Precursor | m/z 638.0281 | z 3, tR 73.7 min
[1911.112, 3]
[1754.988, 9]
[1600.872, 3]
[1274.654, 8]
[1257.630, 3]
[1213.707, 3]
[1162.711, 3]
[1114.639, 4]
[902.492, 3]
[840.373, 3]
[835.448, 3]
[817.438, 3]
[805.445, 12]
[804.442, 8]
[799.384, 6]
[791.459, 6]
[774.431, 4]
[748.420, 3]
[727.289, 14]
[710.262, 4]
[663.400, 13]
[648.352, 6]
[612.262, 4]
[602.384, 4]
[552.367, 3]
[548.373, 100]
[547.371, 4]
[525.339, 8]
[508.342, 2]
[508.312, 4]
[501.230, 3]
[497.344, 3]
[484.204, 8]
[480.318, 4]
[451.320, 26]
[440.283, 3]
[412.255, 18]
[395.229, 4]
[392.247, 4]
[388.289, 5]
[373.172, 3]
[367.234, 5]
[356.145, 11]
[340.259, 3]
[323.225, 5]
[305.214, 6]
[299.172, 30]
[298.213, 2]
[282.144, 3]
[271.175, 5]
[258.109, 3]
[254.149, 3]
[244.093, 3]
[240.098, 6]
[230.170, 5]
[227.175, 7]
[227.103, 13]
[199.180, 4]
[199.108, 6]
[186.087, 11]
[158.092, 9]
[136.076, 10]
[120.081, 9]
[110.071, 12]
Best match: NALLLLPEEQQDPK[+304.2071]
Est. probability: 0.99
Modified residues: a TMTpro tag on K14
Calculated mass: 1911.0638 Da
Precursor error: -0.7 ppm
Backbone bonds with an ion: 9 of 13
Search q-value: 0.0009
From protein: CCR4-NOT transcription complex subunit 10 (Cnot10, Q5XIA4)
Position in protein: 467-480
Organism: Rattus norvegicus
Order not fixed by the main ion series: N1-A2, P7-Q10
What each peak is:
m/z 451.320: y1+
m/z 548.373: y2+
m/z 663.400: y3+
m/z 791.459: y4+
m/z 1274.654: y8+
m/z 186.087: b2+
m/z 299.172: b3+
m/z 412.255: b4+
m/z 525.339: b5+
m/z 774.431: y4-NH3+
m/z 902.492: y5-NH3+
m/z 1257.630: y8-NH3+
m/z 282.144: b3-NH3+
m/z 395.229: b4-NH3+
m/z 508.312: b5-NH3+
m/z 158.092: a2+
m/z 271.175: a3+
m/z 497.344: a5+
m/z 199.108: int(PE-CO)
m/z 199.180: int(LL-CO)
m/z 227.103: int(PE)
m/z 227.175: int(LL)
m/z 240.098: int(EQ-H2O)
m/z 244.093: int(QD)
m/z 258.109: int(EQ)
m/z 298.213: int(ALL)
m/z 340.259: int(LLL)
m/z 356.145: int(PEE)
m/z 484.204: int(PEEQ)
m/z 612.262: int(PEEQQ)
m/z 727.289: int(PEEQQD)
m/z 305.214: cleaved tag

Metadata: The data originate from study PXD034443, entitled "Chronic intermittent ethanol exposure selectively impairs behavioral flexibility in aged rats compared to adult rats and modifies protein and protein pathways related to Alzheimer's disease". Sample: Rattus norvegicus. Digestion: trypsin. The instrument used was Q Exactive HF.